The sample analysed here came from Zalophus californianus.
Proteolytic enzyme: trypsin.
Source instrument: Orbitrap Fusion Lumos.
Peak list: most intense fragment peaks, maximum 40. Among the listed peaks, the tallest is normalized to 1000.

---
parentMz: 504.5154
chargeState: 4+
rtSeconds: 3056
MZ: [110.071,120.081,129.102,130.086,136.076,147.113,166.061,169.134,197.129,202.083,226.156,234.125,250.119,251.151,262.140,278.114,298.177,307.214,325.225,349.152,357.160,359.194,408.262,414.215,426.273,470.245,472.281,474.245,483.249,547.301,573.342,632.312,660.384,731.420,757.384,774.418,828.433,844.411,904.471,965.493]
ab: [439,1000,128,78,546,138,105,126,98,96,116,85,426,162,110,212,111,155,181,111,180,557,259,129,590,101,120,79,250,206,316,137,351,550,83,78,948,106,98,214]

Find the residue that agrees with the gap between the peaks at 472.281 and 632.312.
It works out to 160.031, which fits cysteine (C) with carbamidomethylation (residue mass 160.031).

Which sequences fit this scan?
KPVTFSNYIHPVC(cam)LPDK
Reliability: 0.99
Not ruled out: nothing close

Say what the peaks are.
120.081,imm F
828.433,y7
426.273,b4
359.194,y3
136.076,imm Y
110.071,imm H
250.119,int(NY-CO)
573.342,b5
408.262,b4-H2O
483.249,y8++
965.493,y8
278.114,int(NY)
325.225,b3
357.160,int(PVC(cam))
251.151,int(IH)
307.214,b3-H2O
147.113,y1
632.312,y5
414.215,int(YIH)
129.102,y1-H2O
169.134,int(PV-CO)
472.281,y4
226.156,b2
298.177,int(PVT)
349.152,int(FSN)
262.140,y2
470.245,int(PVC(cam)L)
197.129,int(PV)
202.083,int(SN)
757.384,b7-NH3
474.245,y8-H2O++
774.418,b7
130.086,y1-NH3

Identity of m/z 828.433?
m/z 828.433 = y7; the last 7 residues (PVCLPDK), charge 1+.

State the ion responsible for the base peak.
The ion at m/z 120.081 is imm F, corresponding to the immonium ion of phenylalanine.

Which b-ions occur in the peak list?
b2, b3, b4, b5 and b7.